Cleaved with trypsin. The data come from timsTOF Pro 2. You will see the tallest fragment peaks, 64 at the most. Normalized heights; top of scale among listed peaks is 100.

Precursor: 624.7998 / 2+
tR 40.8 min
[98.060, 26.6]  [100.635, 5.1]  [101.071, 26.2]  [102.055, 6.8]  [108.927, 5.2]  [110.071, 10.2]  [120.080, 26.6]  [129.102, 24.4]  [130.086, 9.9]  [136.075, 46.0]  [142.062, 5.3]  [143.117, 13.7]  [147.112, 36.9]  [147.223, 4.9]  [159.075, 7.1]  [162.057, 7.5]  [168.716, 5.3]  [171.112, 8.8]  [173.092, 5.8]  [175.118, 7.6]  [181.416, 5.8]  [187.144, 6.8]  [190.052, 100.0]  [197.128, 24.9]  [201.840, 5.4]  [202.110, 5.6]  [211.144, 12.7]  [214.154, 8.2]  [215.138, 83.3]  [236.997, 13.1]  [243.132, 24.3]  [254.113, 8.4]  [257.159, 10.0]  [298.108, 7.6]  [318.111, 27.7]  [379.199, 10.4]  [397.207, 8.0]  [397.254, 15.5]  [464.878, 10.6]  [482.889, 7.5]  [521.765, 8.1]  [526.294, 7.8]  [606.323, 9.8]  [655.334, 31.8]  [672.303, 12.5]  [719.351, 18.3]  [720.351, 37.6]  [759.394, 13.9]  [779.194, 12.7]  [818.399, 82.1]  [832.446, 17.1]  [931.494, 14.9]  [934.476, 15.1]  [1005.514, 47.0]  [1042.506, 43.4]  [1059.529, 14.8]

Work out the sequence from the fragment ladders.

The precursor at m/z 624.7998 with charge 2+ has a neutral mass of 1247.585 Da.

From a start of water plus a proton (19.018), the y ions read from the C-terminal end:
y1 147.112: +128.094 = K
y3 397.254: +250.142 = a gap consistent with H + L/I
y4 526.294: +129.040 = E
y5 655.334: +129.040 = E
y6 818.399: +163.065 = Y
y7 931.494: +113.095 = L/I
From the last y ion up to MH+: 317.10 = a gap of unknown composition

b ions read from the N-terminal end; the starting point is a proton (1.007):
b1 190.052: +189.045 = M(+15.99) with the terminal +42.01
b2 318.111: +128.059 = Q

From these steps alone: [Acetyl]-M[Oxidation]QLYEE[250.142 Da]K. Read L as L or I.

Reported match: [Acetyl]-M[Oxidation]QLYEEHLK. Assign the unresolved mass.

250.142 = HL (calculated 250.143)
Calculated mass 1247.586 Da; observed 1247.585 Da.

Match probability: 0.99
Fragment matches:
m/z 101.07: Imm-Q
m/z 102.06: Imm-E
m/z 110.07: Imm-H
m/z 129.10: y1-H2O
m/z 130.09: y1-NH3
m/z 136.08: Imm-Y
m/z 147.11: y1
m/z 162.06: a1
m/z 190.05: b1
m/z 254.11: b2-CH4SO
m/z 318.11: b2
m/z 397.25: y3
m/z 521.77: y8-NH3^2
m/z 526.29: y4
m/z 655.33: y5
m/z 818.40: y6
m/z 931.49: y7
m/z 1042.51: y8-NH3
m/z 1059.53: y8